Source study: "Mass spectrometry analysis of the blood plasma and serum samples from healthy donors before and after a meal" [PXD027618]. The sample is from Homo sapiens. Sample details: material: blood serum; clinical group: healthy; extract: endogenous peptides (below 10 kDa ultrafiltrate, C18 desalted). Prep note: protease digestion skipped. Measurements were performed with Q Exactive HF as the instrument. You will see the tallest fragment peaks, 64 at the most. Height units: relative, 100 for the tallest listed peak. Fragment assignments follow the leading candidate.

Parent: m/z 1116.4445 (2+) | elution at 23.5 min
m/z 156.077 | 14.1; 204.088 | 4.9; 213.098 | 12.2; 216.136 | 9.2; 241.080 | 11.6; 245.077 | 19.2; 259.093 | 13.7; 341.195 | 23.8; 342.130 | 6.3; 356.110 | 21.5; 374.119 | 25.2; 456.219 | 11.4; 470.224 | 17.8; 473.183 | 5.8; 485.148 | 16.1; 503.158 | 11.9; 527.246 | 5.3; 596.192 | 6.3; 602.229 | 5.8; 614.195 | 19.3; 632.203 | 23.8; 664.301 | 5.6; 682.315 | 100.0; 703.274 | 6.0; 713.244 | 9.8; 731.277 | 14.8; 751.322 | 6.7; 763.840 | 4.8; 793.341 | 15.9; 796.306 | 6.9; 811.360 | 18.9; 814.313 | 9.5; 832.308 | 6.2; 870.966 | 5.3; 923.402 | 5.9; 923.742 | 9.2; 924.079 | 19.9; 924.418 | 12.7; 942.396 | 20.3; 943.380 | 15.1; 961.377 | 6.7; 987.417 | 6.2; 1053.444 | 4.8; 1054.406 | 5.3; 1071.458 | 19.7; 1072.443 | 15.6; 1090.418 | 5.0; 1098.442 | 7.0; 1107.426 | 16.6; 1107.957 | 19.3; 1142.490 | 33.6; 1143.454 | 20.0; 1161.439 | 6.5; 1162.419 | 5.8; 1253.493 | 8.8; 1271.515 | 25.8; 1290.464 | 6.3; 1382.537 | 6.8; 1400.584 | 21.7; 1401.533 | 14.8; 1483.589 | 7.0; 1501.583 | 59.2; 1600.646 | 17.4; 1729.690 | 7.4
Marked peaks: 156.077 -> y1 +H; 213.098 -> y2 +G; 341.195 -> y3 +K; 456.219 -> y4 +D; 682.315 -> y6 +PE; 811.360 -> y7 +E; 942.396 -> y8 +M; 1071.458 -> y9 +E; 1142.490 -> y10 +A; 1271.515 -> y11 +E; 1400.584 -> y12 +E; 1501.583 -> y13 +T; 751.322 -> y13++; 1729.690 -> y15 +EV; 987.417 -> y17++ +DE; 259.093 -> b2 +EE; 374.119 -> b3 +D; 503.158 -> b4 +E; 632.203 -> b5 +E; 731.277 -> b6 +V; 832.308 -> b7 +T; 961.377 -> b8 +E; 1090.418 -> b9 +E; 1161.439 -> b10 +A; 1290.464 -> b11 +E; 664.301 -> y6-H2O; 793.341 -> y7-H2O; 1053.444 -> y9-H2O; 1054.406 -> y9-NH3; 1253.493 -> y11-H2O; 1382.537 -> y12-H2O; 1483.589 -> y13-H2O; 241.080 -> b2-H2O; 356.110 -> b3-H2O; 485.148 -> b4-H2O; 614.195 -> b5-H2O; 814.313 -> b7-H2O; 1143.454 -> b10-H2O; 703.274 -> a6; 1107.426 -> p-H2O++; 245.077 -> int ED; 342.130 -> int PED; 470.224 -> int PEDK; 527.246 -> int PEDKG
First choice: EEDEEVTEEAEMEPEDKGH (almost certain, 99%)
Mods: none
Theoretical neutral mass: 2230.8696 Da
Precursor mass error: +2.2 ppm
Share of listed intensity explained: 78%
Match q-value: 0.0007
Protein match: Tubulin beta-1 chain (TUBB1, Q9H4B7)
Residues: 433-451
Measured neutral mass: 2230.874 Da
Residues whose order the peaks leave open: P14-E15